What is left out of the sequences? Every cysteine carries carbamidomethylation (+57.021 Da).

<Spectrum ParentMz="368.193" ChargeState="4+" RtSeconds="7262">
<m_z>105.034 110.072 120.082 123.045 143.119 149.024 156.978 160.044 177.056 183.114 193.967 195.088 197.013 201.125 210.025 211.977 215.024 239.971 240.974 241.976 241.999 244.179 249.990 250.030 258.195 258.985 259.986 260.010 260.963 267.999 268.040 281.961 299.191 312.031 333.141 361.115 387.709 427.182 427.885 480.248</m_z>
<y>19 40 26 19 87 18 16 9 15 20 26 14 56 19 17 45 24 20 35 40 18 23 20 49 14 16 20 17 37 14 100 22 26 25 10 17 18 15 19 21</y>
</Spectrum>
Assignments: {"y4": 480.25, "a2": 143.12, "imm(H)": 110.07, "imm(F)": 120.08}
Candidate: GIEVGHIFHFGEK
Estimated confidence: 60%

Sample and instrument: The digesting enzyme was trypsin. The measurements were made on Q Exactive.